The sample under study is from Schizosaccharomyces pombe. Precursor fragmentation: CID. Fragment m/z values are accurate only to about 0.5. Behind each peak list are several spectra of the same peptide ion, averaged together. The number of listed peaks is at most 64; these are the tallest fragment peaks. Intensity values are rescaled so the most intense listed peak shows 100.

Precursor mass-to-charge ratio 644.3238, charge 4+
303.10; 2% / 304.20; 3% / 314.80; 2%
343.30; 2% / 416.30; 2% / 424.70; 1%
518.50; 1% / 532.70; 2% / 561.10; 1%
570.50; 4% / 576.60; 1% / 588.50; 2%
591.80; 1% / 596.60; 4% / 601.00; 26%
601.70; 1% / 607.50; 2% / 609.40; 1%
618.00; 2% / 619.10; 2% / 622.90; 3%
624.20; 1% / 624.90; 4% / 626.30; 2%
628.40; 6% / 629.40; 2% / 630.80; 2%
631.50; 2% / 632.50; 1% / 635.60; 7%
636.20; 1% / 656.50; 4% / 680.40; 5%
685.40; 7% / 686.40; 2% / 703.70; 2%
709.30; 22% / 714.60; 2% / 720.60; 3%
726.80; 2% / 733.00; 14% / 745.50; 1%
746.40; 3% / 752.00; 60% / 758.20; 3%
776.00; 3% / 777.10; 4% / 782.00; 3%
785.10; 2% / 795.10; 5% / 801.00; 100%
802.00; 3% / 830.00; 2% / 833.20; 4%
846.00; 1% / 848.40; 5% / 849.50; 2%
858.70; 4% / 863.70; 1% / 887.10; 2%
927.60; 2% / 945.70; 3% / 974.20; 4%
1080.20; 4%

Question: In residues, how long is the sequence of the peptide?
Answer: Its length is 25 residues.

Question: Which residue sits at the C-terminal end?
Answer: Arginine (R).

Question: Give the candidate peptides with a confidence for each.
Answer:
* SSFGASAFGLVHSVHELYGPDIAGR (prob. 0.99)

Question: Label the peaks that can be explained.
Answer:
b3-H2O: 304.20
y6++: 314.80
y7++: 343.30
y4: 416.30
y6: 628.40
y6 13C: 629.40
y7: 685.40
y7 13C: 686.40
y20+++: 709.30
y21+++: 733.00
y22+++: 752.00
y14++: 776.00
y23+++ or b24+++: 801.00
y8: 848.40
y8 13C: 849.50
b18++: 945.70
b19++: 974.20
b21++: 1080.20

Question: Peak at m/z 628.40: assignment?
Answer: The ion y6 accounts for m/z 628.40: the last 6 residues (PDIAGR), charge 1+.

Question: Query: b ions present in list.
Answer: b18, b19 and b21.

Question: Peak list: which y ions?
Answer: y4, y6, y7, y8, y14, y20, y21 and y22.

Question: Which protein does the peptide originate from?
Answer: DNA-directed RNA polymerase I subunit rpa1 (rpa1, P15398), residues 799 to 823.